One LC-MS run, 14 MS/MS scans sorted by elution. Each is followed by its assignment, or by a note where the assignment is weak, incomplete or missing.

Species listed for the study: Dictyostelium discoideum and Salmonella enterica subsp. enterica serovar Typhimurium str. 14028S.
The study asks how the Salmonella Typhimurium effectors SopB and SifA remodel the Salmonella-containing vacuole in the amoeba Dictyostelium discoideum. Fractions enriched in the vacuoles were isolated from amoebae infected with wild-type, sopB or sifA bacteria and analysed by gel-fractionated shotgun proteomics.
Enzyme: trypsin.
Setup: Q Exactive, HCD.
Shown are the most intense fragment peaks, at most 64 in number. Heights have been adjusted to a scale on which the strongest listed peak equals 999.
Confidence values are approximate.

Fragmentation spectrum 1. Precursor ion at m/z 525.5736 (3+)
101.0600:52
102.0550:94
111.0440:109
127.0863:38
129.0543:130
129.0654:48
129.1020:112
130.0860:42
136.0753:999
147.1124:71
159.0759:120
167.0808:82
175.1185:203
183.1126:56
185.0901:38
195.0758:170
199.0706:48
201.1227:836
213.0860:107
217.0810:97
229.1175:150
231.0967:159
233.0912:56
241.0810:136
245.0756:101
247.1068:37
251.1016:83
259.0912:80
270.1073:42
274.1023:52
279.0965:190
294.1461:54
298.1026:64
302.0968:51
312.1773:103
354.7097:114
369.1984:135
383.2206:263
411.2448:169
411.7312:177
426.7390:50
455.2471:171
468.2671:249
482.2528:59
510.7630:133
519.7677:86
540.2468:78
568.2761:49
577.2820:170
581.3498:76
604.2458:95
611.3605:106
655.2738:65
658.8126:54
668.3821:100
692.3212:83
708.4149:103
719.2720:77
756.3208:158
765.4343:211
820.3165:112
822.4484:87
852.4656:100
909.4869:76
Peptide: EEYDESGPSIVH[+57.0215]R
Match confidence: leaning, 75%
Peak assignments: 175.1185 y1, 369.1984 y2, 468.2671 y3, 581.3498 y4, 668.3821 y5, 765.4343 y6, 383.2206 y6^2, 822.4484 y7, 411.7312 y7^2, 909.4869 y8, 455.2471 y8^2, 519.7677 y9^2, 577.2820 y10^2, 658.8126 y11^2, 259.0912 b2, 510.7630 y9-H2O^2, 568.2761 y10-H2O^2, 241.0810 b2-H2O, 102.0550 a1, 231.0967 a2, 167.0808 int PS-H2O, 183.1126 int SI-H2O, 185.0901 int PS, 199.0706 int ES-H2O, 201.1227 int SI, 217.0810 int ES, 245.0756 int DE, 251.1016 int YD-CO, 274.1023 int ESG, 279.0965 int YD, 136.0753 imm. Y

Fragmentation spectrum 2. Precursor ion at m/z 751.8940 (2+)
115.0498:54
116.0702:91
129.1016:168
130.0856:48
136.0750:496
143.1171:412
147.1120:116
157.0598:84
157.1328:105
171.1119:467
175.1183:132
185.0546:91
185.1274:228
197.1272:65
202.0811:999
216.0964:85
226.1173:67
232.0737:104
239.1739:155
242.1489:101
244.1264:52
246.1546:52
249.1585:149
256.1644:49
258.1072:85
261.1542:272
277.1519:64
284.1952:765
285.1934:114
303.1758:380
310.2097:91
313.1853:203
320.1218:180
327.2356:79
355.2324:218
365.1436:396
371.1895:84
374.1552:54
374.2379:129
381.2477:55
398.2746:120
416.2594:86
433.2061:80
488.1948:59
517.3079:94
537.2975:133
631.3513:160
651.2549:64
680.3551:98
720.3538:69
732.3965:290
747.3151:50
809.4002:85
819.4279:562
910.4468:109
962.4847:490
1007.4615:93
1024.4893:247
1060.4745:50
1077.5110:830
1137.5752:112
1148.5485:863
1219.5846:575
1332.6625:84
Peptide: GILAADE[+14.0157]STNTIGAR
Match confidence: fairly confident, 90%
Monoisotopic mass: 1501.7736 Da
Peak assignments: 175.1183 y1, 246.1546 y2, 303.1758 y3, 416.2594 y4, 517.3079 y5, 631.3513 y6, 732.3965 y7, 819.4279 y8, 962.4847 y9, 1077.5110 y10, 1148.5485 y11, 1219.5846 y12, 1332.6625 y13, 171.1119 b2, 284.1952 b3, 355.2324 b4, 143.1171 a2, 327.2356 a4, 157.1328 int LA-CO, 185.1274 int LA, 216.0964 int TN, 242.1489 int IGA, 256.1644 int LAA, 258.1072 int AAD, 371.1895 int LAAD

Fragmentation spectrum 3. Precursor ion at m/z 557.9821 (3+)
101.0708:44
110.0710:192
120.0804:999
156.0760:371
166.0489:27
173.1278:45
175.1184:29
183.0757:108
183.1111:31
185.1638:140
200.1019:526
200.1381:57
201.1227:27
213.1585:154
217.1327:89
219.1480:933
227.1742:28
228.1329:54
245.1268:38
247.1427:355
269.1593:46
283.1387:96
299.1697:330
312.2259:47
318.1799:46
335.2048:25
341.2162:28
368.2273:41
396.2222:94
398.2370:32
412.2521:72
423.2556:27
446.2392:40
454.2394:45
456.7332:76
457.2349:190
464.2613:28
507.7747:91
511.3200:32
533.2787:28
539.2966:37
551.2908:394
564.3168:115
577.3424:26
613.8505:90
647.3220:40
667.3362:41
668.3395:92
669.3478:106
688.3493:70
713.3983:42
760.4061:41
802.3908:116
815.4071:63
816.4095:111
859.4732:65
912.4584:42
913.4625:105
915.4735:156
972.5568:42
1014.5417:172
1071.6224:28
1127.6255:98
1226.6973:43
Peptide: FVAQVIVLNHPGQIH
Match confidence: confident, 99%
Monoisotopic mass: 1670.9257 Da | Peptide ends: one end was not made by the enzyme
Peak assignments: 156.0760 y1, 269.1593 y2, 454.2394 y4, 551.2908 y5, 688.3493 y6, 802.3908 y7, 915.4735 y8, 1014.5417 y9, 507.7747 y9^2, 1127.6255 y10, 564.3168 y10^2, 1226.6973 y11, 613.8505 y11^2, 713.3983 y13^2, 247.1427 b2, 318.1799 b3, 446.2392 b4, 219.1480 a2, 185.1638 int VI-CO, 200.1019 int AQ, 200.1381 int QV-CO, 213.1585 int VI, 228.1329 int QV, 283.1387 int PGQ, 299.1697 int VAQ, 312.2259 int VIV, 341.2162 int QVI, 396.2222 int PGQI, 398.2370 int VAQV, 412.2521 int AQVI, 464.2613 int VLNH, 101.0708 imm. Q, 110.0710 imm. H, 120.0804 imm. F

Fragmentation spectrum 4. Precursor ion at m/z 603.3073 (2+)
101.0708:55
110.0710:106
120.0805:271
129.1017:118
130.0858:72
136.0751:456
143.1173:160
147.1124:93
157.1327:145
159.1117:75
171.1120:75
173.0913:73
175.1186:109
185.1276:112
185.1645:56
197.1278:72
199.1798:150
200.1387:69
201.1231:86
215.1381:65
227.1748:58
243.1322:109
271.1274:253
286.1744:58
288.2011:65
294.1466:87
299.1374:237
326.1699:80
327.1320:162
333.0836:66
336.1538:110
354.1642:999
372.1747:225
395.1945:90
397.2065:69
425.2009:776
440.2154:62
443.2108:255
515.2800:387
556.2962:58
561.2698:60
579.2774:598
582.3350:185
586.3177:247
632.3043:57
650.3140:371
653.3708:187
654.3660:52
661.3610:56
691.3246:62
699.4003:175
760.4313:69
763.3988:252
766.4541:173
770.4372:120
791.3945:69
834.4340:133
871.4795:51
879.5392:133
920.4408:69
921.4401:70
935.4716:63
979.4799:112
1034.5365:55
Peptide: [+27.9949]-ELTALAPSTM[+15.9949]K
Match confidence: fairly confident, 90%
Monoisotopic mass: 1204.6009 Da
Peak assignments: 147.1124 y1, 294.1466 y2, 395.1945 y3, 579.2774 y5, 650.3140 y6, 763.3988 y7, 834.4340 y8, 271.1274 b2, 372.1747 b3, 443.2108 b4, 556.2962 b5, 129.1017 y1-H2O, 130.0858 y1-NH3, 515.2800 y5-CH4SO, 561.2698 y5-H2O, 586.3177 y6-CH4SO, 632.3043 y6-H2O, 699.4003 y7-CH4SO, 770.4372 y8-CH4SO, 871.4795 y9-CH4SO, 354.1642 b3-H2O, 425.2009 b4-H2O, 243.1322 a2, 157.1327 int AL-CO, 173.0913 int TA, 185.1276 int AL, 197.1278 int LT-H2O, 215.1381 int LT, 286.1744 int LTA

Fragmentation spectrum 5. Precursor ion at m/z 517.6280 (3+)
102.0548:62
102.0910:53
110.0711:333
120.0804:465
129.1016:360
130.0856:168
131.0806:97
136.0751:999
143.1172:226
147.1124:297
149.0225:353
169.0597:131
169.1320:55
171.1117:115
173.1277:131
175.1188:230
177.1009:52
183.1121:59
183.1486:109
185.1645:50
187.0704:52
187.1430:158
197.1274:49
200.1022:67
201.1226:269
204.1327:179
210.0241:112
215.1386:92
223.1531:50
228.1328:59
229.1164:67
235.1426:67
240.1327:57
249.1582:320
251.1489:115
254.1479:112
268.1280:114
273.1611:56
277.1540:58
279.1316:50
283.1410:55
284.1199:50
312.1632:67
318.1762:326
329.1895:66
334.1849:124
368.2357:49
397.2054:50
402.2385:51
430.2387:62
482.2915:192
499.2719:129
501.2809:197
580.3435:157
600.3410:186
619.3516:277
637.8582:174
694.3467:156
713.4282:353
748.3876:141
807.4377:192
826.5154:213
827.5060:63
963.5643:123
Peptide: LYN[+0.9840]PVHILVATPGR
Match confidence: fairly confident, 90%
Monoisotopic mass: 1549.8617 Da
Peak assignments: 175.1188 y1, 329.1895 y3, 430.2387 y4, 501.2809 y5, 600.3410 y6, 713.4282 y7, 826.5154 y8, 963.5643 y9, 482.2915 y9^2, 580.3435 y11^2, 637.8582 y12^2, 277.1540 b2, 312.1632 y3-NH3, 249.1582 a2, 334.1849 int PVH, 110.0711 imm. H, 136.0751 imm. Y

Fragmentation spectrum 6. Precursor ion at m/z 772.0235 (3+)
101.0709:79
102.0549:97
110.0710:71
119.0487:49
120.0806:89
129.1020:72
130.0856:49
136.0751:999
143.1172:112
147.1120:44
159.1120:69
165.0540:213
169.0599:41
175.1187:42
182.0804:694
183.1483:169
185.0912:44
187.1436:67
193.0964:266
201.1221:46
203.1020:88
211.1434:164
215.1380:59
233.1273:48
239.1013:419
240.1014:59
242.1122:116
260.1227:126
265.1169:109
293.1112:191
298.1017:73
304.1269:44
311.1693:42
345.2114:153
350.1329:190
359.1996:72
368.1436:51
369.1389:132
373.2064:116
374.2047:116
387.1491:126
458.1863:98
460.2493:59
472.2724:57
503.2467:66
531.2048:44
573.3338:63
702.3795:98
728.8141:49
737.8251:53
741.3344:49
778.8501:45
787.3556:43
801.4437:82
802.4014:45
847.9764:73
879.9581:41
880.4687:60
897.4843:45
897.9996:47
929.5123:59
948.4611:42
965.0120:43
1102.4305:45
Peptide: TTGIVM[+15.9949]DSGDGVSHTVPIYEGY
Match confidence: fairly confident, 90%
Monoisotopic mass: 2313.0471 Da | Peptide ends: one end was not made by the enzyme
Peak assignments: 182.0804 y1, 239.1013 y2, 368.1436 y3, 531.2048 y4, 741.3344 y6, 203.1020 b2, 260.1227 b3, 373.2064 b4, 472.2724 b5, 737.8251 b15^2, 787.3556 b16^2, 350.1329 y3-H2O, 185.0912 b2-H2O, 242.1122 b3-H2O, 728.8141 b15-H2O^2, 345.2114 a4, 183.1483 int PI-CO, 201.1221 int TV, 211.1434 int PI, 265.1169 int YE-CO, 293.1112 int YE, 374.2047 int PIY, 503.2467 int PIYE, 102.0549 imm. E, 110.0710 imm. H, 136.0751 imm. Y

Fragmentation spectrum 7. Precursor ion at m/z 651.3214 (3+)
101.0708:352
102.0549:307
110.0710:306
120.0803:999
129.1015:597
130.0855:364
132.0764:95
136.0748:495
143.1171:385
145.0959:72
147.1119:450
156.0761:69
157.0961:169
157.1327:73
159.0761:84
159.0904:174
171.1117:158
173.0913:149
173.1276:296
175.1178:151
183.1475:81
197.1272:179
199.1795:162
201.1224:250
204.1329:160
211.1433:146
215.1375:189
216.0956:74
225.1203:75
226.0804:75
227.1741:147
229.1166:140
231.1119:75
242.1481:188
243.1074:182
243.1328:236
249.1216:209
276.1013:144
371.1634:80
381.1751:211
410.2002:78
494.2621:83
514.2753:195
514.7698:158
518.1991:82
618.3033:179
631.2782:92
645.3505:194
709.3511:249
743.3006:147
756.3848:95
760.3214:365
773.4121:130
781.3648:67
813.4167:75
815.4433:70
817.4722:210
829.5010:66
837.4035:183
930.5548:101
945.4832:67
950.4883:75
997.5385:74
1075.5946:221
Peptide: [+43.0058]-TMQNLEIELQSQLSM[+15.9949]K
Match confidence: fairly confident, 85%
Monoisotopic mass: 1950.9391 Da
Peak assignments: 147.1119 y1, 381.1751 y3, 494.2621 y4, 709.3511 y6, 837.4035 y7, 950.4883 y8, 276.1013 b2, 518.1991 b4, 631.2782 b5, 760.3214 b6, 129.1015 y1-H2O, 130.0855 y1-NH3, 645.3505 y6-CH4SO, 773.4121 y7-CH4SO, 410.2002 y7-H2O^2, 743.3006 b6-NH3, 101.0708 imm. Q, 102.0549 imm. E

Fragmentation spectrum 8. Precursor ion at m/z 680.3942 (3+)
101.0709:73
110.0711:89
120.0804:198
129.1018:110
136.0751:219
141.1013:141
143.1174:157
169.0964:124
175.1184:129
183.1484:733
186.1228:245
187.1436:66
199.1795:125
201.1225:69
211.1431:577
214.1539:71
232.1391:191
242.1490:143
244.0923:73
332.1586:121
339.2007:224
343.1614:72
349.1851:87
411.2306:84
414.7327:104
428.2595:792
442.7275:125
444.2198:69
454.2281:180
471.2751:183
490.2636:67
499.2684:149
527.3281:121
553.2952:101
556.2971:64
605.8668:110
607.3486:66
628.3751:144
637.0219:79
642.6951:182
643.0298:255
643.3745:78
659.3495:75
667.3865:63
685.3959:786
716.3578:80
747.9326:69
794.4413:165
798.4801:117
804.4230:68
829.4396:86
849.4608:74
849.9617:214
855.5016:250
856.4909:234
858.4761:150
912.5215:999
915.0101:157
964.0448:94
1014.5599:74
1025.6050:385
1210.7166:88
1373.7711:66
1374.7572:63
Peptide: IPLQDVYK[+57.0215]IGGIGTVPVGR
Match confidence: fairly confident, 90%
Monoisotopic mass: 2038.1575 Da
Peak assignments: 175.1184 y1, 232.1391 y2, 428.2595 y4, 527.3281 y5, 628.3751 y6, 685.3959 y7, 798.4801 y8, 855.5016 y9, 912.5215 y10, 1025.6050 y11, 1210.7166 y12, 605.8668 y12^2, 1373.7711 y13, 794.4413 y15^2, 858.4761 y16^2, 915.0101 y17^2, 642.6951 y18^3, 211.1431 b2, 829.4396 b7, 1014.5599 b8, 411.2306 y4-NH3, 667.3865 y7-H2O, 849.4608 y16-H2O^2, 849.9617 y16-NH3^2, 499.2684 b8-NH3^2, 183.1484 a2, 201.1225 int TV, 214.1539 int LQ-CO, 242.1490 int LQ, 244.0923 int QD, 339.2007 int PLQ, 343.1614 int QDV, 349.1851 int YK[+57.0215], 454.2281 int PLQD, 553.2952 int PLQDV, 716.3578 int PLQDVY, 101.0709 imm. Q, 136.0751 imm. Y, 643.0298 y18^3 M+1

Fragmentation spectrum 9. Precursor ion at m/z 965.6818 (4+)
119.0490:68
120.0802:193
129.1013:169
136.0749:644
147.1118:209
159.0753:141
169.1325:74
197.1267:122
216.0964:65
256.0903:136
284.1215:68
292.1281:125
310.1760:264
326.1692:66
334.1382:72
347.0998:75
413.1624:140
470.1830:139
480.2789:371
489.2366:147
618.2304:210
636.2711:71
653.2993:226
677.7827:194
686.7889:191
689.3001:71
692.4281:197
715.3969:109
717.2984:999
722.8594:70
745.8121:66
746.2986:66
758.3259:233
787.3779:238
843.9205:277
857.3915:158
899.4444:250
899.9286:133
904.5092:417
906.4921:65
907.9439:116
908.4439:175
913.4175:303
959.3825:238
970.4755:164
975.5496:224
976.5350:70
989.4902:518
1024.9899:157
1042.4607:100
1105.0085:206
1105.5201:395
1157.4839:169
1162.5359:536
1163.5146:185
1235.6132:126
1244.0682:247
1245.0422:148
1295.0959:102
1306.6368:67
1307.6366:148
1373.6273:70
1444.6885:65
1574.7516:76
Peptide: ADFM[+15.9949]HVPVEDNTYDC[+57.0215]AYQIEATC[+57.0215]HAPDLVGLYK via the M+1 peak
Match confidence: confident, 99%
Monoisotopic mass: 3857.7011 Da
Peak assignments: 147.1118 y1, 310.1760 y2, 480.2789 y4, 692.4281 y6, 904.5092 y8, 975.5496 y9, 1444.6885 y13, 722.8594 y13^2, 787.3779 y14^2, 843.9205 y15^2, 907.9439 y16^2, 989.4902 y17^2, 1024.9899 y18^2, 1105.0085 y19^2, 1162.5359 y20^2, 1244.0682 y21^2, 334.1382 b3, 618.2304 b5, 717.2984 b6, 913.4175 b8, 1042.4607 b9, 1157.4839 b10, 636.2711 b11^2, 686.7889 b12^2, 129.1013 y1-H2O, 899.4444 y16-NH3^2, 653.2993 b6-CH4SO, 677.7827 b12-H2O^2, 159.0753 a2, 689.3001 a6, 169.1325 int VP-CO, 197.1267 int VP, 216.0964 int NT, 284.1215 int APD, 292.1281 int YQ, 326.1692 int PVE, 347.0998 int DC[+57.0215]A, 120.0802 imm. F, 136.0749 imm. Y, 908.4439 y16^2 M+1

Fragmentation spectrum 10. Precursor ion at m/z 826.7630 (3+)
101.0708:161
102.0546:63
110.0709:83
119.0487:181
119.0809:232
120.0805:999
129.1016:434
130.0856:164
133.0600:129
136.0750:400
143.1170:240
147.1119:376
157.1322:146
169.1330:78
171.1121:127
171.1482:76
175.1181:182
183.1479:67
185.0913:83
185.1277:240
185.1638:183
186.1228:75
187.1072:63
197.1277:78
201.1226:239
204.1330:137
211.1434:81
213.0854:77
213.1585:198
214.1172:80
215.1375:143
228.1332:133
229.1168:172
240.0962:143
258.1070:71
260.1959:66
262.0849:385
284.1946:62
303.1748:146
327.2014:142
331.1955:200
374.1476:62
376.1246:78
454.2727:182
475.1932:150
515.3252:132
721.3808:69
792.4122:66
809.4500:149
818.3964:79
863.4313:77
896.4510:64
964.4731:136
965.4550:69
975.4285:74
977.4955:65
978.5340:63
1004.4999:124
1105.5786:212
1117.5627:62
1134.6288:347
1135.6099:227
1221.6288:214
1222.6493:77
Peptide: TC[+57.0215]NVLVAIEQQSPDIAQGVHIGK via the M+1 peak
Match confidence: doubtful, 35%
Alternative assignments: TC[+57.0215]NVLVAIEQ[+0.9840]QSPDIAQGVHIGK [doubtful, 25%]; TC[+57.0215]NVLVAIEQQ[+0.9840]SPDIAQGVHIGK [doubtful, 25%]; TC[+57.0215]NVLVAIEQQSPDIAQ[+0.9840]GVHIGK [doubtful, 5%]
The 1 Da shift has two readings: isotope or deamidation.
Peak assignments (best match): 147.1119 y1, 204.1330 y2, 454.2727 y4, 809.4500 y8, 1134.6288 y11, 1221.6288 y12, 262.0849 b2, 376.1246 b3, 475.1932 b4, 129.1016 y1-H2O, 130.0856 y1-NH3, 186.1228 y2-H2O, 187.1072 y2-NH3, 721.3808 y7-NH3, 284.1946 int LVA, 327.2014 int NVL, 374.1476 int C[+57.0215]NV, 101.0708 imm. Q, 102.0546 imm. E, 110.0709 imm. H

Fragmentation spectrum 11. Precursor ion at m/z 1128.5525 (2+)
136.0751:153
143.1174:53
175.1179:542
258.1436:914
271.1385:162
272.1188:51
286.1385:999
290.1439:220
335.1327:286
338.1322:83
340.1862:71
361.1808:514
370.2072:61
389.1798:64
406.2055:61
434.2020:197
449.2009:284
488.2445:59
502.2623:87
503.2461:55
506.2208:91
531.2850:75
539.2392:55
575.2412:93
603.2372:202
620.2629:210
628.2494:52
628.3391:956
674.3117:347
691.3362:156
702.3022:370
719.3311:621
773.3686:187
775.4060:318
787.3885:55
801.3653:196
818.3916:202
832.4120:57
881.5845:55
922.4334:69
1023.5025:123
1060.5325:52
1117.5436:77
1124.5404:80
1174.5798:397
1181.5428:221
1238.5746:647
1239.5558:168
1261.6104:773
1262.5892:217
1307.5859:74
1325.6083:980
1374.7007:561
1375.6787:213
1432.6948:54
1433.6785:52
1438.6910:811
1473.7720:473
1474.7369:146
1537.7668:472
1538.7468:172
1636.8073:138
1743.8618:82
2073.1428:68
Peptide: D[+57.0215]LYGNVVLSGGTTM[+15.9949]FPGIADR
Match confidence: leaning, 65%
Alternative assignments: [+57.0215]-DLYGNVVLSGGTTM[+15.9949]FPGIADR [doubtful, 5%]
Localization is not certain.
Peak assignments (best match): 175.1179 y1, 290.1439 y2, 361.1808 y3, 531.2850 y5, 628.3391 y6, 775.4060 y7, 922.4334 y8, 1124.5404 y10, 1238.5746 y12, 1325.6083 y13, 1438.6910 y14, 1537.7668 y15, 286.1385 b2, 449.2009 b3, 506.2208 b4, 620.2629 b5, 719.3311 b6, 818.3916 b7, 1060.5325 y10-CH4SO, 1174.5798 y12-CH4SO, 1261.6104 y13-CH4SO, 1307.5859 y13-H2O, 1374.7007 y14-CH4SO, 603.2372 b5-NH3, 702.3022 b6-NH3, 801.3653 b7-NH3, 258.1436 a2, 691.3362 a6, 271.1385 int GNV, 335.1327 int YGN, 370.2072 int GNVV, 434.2020 int YGNV, 136.0751 imm. Y

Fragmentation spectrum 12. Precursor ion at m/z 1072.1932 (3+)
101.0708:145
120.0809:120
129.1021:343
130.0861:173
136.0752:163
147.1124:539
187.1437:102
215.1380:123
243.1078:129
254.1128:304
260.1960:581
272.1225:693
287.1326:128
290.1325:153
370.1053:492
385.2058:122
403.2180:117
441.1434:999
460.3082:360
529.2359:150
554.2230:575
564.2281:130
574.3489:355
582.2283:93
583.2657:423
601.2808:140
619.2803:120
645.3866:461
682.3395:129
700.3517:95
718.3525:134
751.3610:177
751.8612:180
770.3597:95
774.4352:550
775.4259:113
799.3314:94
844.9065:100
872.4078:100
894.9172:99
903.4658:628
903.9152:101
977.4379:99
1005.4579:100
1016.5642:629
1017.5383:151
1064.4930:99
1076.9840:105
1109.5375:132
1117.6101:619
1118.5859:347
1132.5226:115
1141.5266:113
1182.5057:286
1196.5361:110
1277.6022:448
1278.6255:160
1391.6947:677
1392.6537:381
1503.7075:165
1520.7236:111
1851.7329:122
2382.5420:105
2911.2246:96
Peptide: STTLSEVM[+15.9949]TTDLITGQQNC[+57.0215]TLEEANSILK via the M+1 peak
Match confidence: tentative, 60%
Alternative assignments: STTLSEVM[+15.9949]TTDLITGQQN[+0.9840]C[+57.0215]TLEEANSILK [doubtful, 30%]
The 1 Da shift has two readings: isotope or deamidation.
Peak assignments (best match): 147.1124 y1, 260.1960 y2, 187.1437 y3^2, 460.3082 y4, 574.3489 y5, 645.3866 y6, 774.4352 y7, 903.4658 y8, 1016.5642 y9, 1117.6101 y10, 1391.6947 y12, 290.1325 b3, 403.2180 b4, 718.3525 b7, 1182.5057 b11, 129.1021 y1-H2O, 130.0861 y1-NH3, 751.3610 y13-H2O^2, 751.8612 y13-NH3^2, 894.9172 y16-NH3^2, 272.1225 b3-H2O, 385.2058 b4-H2O, 601.2808 b6-H2O, 700.3517 b7-H2O, 1277.6022 b12-H2O, 215.1380 int TL, 243.1078 int QN, 287.1326 int TGQ, 101.0708 imm. Q

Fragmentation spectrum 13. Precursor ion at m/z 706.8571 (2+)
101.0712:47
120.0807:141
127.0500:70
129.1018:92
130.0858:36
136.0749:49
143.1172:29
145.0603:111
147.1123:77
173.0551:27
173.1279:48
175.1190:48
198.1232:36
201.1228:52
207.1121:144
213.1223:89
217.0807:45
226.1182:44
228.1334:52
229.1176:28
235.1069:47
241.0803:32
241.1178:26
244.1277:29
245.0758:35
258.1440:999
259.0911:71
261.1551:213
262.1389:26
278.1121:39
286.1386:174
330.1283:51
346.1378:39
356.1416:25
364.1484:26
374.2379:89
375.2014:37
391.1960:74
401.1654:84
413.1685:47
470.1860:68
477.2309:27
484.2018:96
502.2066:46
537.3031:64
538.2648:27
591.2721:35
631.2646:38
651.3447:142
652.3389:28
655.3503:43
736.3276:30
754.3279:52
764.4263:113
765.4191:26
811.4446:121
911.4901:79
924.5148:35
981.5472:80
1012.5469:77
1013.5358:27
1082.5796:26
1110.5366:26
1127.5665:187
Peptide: [+57.0215]-DLDTFINYINK
Match confidence: tentative, 55%
Alternative assignments: D[+57.0215]LDTFINYINK [doubtful, 35%]
Localization is not certain.
Peak assignments (best match): 147.1123 y1, 261.1551 y2, 374.2379 y3, 537.3031 y4, 651.3447 y5, 764.4263 y6, 911.4901 y7, 1012.5469 y8, 1127.5665 y9, 173.0551 b1, 286.1386 b2, 401.1654 b3, 502.2066 b4, 129.1018 y1-H2O, 130.0858 y1-NH3, 244.1277 y2-NH3, 1110.5366 y9-NH3, 484.2018 b4-H2O, 631.2646 b5-H2O, 145.0603 a1, 258.1440 a2, 201.1228 int LD-CO, 217.0807 int DT, 228.1334 int IN, 229.1176 int LD, 278.1121 int NY, 346.1378 int DTF-H2O, 364.1484 int DTF, 375.2014 int FIN, 391.1960 int INY, 477.2309 int LDTF, 538.2648 int FINY, 120.0807 imm. F, 136.0749 imm. Y

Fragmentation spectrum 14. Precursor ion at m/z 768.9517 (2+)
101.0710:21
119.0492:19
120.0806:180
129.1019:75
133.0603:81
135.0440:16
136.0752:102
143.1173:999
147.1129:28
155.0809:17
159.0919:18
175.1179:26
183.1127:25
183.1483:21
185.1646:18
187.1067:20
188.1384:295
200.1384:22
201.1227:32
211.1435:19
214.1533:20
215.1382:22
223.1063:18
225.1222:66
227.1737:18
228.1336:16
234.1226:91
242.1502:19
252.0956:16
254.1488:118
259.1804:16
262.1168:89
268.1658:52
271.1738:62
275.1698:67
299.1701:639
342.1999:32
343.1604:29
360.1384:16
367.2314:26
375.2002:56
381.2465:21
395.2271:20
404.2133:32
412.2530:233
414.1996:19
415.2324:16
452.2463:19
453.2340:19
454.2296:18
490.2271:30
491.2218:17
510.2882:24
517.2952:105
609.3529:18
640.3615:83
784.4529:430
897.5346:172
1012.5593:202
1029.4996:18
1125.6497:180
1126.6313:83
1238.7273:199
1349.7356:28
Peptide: [+57.0215]-IQLLDLPGIIEGAK
Match confidence: leaning, 70%
Peak assignments: 147.1129 y1, 275.1698 y3, 404.2133 y4, 517.2952 y5, 784.4529 y8, 897.5346 y9, 1012.5593 y10, 1125.6497 y11, 1238.7273 y12, 299.1701 b2, 412.2530 b3, 640.3615 b5, 129.1019 y1-H2O, 200.1384 y2-H2O, 201.1227 y2-NH3, 395.2271 b3-NH3, 143.1173 a1, 271.1738 a2, 155.0809 int PG, 183.1483 int LP-CO, 211.1435 int LP, 214.1533 int QL-CO, 227.1737 int LL, 242.1502 int QL, 268.1658 int LPG, 342.1999 int LLD, 381.2465 int LPGI, 510.2882 int PGIIE, 101.0710 imm. Q